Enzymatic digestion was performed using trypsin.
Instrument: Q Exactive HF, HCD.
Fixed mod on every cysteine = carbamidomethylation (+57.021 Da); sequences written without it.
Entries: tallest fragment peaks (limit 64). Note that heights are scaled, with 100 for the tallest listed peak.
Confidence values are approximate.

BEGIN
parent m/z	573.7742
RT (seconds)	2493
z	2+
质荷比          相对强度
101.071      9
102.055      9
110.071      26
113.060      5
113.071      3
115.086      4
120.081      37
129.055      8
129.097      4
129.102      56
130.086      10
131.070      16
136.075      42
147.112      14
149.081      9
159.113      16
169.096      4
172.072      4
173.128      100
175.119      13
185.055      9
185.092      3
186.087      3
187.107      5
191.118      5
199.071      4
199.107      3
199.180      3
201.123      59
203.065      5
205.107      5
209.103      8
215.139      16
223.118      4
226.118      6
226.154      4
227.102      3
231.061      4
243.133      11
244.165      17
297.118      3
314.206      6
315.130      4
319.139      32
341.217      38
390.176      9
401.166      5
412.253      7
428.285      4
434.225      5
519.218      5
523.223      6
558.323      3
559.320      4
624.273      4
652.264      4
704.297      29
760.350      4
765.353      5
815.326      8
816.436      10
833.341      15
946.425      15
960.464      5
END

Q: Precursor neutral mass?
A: It is 1145.534 Da, since (m/z − 1.00728) × 2 gives that value.

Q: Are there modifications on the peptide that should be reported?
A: Negative.

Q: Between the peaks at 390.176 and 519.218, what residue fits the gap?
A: It works out to 129.042, which fits glutamate (E) (residue mass 129.043).

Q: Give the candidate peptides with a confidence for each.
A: SLLEGQEAHY
P(correct): 99%

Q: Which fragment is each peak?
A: 173.128 a2+, 201.123 b2+, 136.075 immonium Y, 319.139 y2+, 704.297 y6+, 110.071 immonium H, 215.139 int(LE-CO), 833.341 y7+, 946.425 y8+, 243.133 int(LE), 390.176 y3+, 102.055 immonium E, 101.071 immonium Q, 815.326 y7-H2O+, 209.103 int(AH), 314.206 b3+, 519.218 y4+, 315.130 int(EGQ), 186.087 int(GQ), 297.118 int(EGQ-H2O)